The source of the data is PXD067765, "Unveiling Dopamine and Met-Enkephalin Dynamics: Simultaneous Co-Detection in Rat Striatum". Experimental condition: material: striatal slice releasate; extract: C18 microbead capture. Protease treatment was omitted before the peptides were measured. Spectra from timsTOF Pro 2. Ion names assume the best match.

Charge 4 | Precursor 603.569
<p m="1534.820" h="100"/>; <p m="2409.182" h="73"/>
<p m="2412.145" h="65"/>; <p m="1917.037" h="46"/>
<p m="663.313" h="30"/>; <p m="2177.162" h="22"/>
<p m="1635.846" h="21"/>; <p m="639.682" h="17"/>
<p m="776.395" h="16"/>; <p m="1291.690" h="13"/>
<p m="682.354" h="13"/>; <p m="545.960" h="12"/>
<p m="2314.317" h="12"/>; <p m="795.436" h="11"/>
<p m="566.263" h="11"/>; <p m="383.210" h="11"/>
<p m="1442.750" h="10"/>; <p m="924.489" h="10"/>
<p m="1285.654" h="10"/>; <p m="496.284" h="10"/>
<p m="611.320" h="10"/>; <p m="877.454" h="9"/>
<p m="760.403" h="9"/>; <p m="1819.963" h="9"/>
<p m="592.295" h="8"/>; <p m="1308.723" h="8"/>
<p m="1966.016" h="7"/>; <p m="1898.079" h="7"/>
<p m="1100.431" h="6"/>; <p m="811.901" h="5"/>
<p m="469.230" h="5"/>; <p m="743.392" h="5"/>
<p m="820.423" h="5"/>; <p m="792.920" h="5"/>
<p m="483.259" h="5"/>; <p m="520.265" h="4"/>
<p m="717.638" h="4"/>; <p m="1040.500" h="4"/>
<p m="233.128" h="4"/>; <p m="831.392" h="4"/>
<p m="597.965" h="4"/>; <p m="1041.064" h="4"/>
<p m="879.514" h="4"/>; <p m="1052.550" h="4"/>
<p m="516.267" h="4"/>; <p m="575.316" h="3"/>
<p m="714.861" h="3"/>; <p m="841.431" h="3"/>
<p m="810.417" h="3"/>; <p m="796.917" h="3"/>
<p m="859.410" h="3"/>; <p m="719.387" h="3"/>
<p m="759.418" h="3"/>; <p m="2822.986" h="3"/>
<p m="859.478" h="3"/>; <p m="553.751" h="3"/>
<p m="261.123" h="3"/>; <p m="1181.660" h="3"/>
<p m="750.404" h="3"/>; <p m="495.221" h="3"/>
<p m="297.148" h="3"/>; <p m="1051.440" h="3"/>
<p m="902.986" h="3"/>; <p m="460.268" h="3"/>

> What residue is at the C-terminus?
Arginine (R)

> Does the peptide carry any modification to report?
Nope.

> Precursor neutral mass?
2410.247 Da; that is (m/z − 1.00728) times 4.

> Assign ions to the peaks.
233.128: internal PY-28, 261.123: internal PY, 297.148: y5-18^2, 383.210: y3, 495.221: b4, 496.284: y4, 545.960: y14^3, 592.295: b5, 611.320: y5, 639.682: y17^3, 663.313: b6, 682.354: y6, 719.387: y12^2, 759.418: y13-17^2, 776.395: b7, 795.436: y7, 859.410: b8-18, 877.454: b8, 924.489: y8, 1052.550: y9, 1291.690: y11-17, 1308.723: y11, 1534.820: y13, 1635.846: y14, 1819.963: y16, 1917.037: y17, 2177.162: y19

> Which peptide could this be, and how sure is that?
PHPYPALTPEQKKELADIAHR
Chance of being right: 99%